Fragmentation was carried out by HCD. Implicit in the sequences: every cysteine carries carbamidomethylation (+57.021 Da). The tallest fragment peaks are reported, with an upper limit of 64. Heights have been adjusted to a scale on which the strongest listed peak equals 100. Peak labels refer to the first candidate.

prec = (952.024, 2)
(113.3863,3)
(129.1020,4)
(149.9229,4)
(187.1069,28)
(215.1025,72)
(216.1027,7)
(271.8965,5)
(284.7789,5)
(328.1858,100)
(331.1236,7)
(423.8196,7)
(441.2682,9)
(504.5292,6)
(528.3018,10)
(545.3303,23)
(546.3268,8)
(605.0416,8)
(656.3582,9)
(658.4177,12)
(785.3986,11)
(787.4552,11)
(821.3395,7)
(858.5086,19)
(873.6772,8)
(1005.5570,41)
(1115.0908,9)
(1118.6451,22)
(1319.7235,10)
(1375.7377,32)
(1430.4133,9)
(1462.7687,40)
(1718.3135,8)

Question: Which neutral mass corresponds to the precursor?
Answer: Taking the proton mass 1.00728 off the m/z and then multiplying by 2 gives 1902.033 Da.

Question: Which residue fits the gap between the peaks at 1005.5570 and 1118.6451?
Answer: The spacing comes out at 113.0881. That corresponds to leucine or isoleucine (L/I), residue mass 113.0841.

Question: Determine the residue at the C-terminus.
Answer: K = lysine.

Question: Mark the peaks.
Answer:
y(1)-H2O: 129.10
a(2): 187.11
b(2): 215.10
b(3): 328.19
b(4): 441.27
b(5): 528.30
y(5): 545.33
b(7): 656.36
y(6): 658.42
b(8): 785.40
y(7): 787.46
y(8): 858.51
y(9): 1005.56
y(10): 1118.65
y(13): 1375.74
y(14): 1462.77

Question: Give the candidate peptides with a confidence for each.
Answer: DVLLSGAEIFAELGEVIK - 0.99